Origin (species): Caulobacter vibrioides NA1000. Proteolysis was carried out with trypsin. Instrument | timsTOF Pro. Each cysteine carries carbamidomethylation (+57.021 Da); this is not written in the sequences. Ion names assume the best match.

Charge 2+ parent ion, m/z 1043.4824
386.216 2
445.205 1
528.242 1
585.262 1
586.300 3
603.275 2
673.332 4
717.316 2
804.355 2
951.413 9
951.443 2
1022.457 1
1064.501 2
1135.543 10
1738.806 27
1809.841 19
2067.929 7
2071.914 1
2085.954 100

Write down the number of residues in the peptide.
The peptide is 20 residues long.

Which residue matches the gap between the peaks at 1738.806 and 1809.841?
Taking the difference yields 71.035, in agreement with alanine (A), residue mass 71.037.

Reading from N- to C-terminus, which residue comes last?
R, arginine.

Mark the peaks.
386.216 = y4, 586.300 = y6 +AE, 673.332 = y7 +S, 1064.501 = y10 +IDY, 1738.806 = y17, 1809.841 = y18 +A, 445.205 = b4, 603.275 = b6 +TG, 717.316 = b7 +N, 804.355 = b8 +S, 951.413 = b9 +F, 1022.457 = b10 +A, 1135.543 = b11 +I, 528.242 = b5-18, 585.262 = b6-18, 2085.954 = p

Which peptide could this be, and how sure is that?
FEAPTGNSFAIDYSAEGGPR, probability 0.99

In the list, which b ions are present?
b4, b6, b7, b8, b9, b10 and b11.

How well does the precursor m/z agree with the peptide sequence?
The calculated value is m/z 1043.4793, and the resulting error is +3.0 ppm.